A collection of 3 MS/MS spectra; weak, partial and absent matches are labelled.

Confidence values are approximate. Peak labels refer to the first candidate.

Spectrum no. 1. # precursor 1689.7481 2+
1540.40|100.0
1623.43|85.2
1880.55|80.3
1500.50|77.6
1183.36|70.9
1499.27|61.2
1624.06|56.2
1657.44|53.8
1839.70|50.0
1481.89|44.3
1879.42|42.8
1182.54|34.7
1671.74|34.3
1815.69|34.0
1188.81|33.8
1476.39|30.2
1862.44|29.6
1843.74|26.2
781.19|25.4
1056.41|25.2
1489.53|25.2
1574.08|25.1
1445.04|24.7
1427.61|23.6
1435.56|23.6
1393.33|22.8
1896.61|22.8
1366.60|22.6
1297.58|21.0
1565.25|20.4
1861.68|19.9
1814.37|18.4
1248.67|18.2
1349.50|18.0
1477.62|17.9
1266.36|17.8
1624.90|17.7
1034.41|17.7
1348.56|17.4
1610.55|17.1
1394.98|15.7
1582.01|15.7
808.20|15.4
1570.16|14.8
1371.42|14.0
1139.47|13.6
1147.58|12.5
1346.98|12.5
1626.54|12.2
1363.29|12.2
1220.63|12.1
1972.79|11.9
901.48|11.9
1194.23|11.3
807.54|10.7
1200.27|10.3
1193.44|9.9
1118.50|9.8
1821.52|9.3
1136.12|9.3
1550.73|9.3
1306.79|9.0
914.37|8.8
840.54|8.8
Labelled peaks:
y16	1499.27
b15	1393.33
b16	1540.40
b21	1879.42
y13-H2O	1200.27
b21-H2O	1861.68
b21-NH3	1862.44
Suggested sequence: LYQSAGGM[Oxidation]PGGM[Oxidation]PGGFPGGGAPPSGGASSGPTIEEVD - 60%

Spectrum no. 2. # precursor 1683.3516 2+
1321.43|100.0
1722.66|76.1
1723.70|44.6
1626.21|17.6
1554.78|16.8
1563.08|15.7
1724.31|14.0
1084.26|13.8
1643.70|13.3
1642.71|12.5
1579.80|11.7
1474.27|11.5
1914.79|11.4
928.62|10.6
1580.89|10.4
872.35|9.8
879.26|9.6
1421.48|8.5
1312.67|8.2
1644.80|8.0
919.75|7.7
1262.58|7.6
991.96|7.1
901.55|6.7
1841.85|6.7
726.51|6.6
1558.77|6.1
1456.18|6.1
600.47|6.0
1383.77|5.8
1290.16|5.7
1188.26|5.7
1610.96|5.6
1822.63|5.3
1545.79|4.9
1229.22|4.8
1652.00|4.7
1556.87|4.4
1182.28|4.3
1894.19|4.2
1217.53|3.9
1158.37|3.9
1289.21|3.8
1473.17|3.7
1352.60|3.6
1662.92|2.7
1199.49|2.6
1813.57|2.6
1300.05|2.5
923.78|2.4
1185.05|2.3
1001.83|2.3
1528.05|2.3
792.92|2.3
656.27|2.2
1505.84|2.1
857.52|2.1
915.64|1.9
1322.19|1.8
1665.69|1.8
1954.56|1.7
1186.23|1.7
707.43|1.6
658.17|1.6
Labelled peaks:
y6	656.27
y10	1084.26
y15	1554.78
y17	1722.66
y27++	1321.43
y32++	1563.08
b7-H2O	707.43
b13-NH3	1312.67
y17 M+1	1723.70
Suggested sequence: IQDVGLVPM[Oxidation]GGVM[Oxidation]SGAVPAAAAQEAVEEDIPIAK - 55%

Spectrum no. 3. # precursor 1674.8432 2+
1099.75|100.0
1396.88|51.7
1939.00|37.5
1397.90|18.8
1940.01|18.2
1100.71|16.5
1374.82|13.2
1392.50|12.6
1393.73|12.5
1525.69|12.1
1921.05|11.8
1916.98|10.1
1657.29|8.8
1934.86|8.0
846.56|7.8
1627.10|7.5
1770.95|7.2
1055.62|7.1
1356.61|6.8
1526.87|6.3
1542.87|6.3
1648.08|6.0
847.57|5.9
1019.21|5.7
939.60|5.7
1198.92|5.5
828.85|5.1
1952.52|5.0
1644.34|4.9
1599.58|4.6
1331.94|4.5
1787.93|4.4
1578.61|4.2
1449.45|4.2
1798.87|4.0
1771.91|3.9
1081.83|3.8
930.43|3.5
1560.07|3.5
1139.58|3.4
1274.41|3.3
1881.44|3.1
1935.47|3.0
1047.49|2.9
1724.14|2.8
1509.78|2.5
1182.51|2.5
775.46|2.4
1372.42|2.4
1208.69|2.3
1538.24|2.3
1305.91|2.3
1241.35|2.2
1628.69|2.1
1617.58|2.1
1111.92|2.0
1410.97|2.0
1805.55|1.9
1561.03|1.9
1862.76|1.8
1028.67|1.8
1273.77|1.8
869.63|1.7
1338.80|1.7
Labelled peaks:
y7	775.46
y8	846.56
y11	1099.75
y12	1198.92
y14	1396.88
y15	1525.69
y16	1627.10
y18	1770.95
y20	1939.00
y30++	1392.50
y33++	1542.87
b13	1208.69
y11-H2O	1081.83
y20-H2O	1921.05
b21-H2O	1934.86
y11 M+1	1100.71
y14 M+1	1397.90
y15 M+1	1526.87
y18 M+1	1771.91
y20 M+1	1940.01
Suggested sequence: YTSTLGTATTGGPTTPAGSTEPTVPGVATSTLPTR - 90%
Monoisotopic mass: 3347.6733 Da
Matched intensity: 65%
Species: Homo sapiens

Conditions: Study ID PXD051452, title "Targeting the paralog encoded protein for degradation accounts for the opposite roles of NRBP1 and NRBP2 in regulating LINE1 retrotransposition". Organism(s): Homo sapiens. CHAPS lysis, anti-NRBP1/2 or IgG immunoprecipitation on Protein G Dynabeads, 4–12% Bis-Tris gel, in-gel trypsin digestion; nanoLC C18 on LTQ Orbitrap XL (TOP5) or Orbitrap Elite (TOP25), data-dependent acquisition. Recorded for this sample: strain: MCF-7; material: cells; extract: immunoprecipitate, in-gel trypsin digest. Digestion: trypsin. Low-resolution MS/MS; allow 0.5 m/z on fragment masses.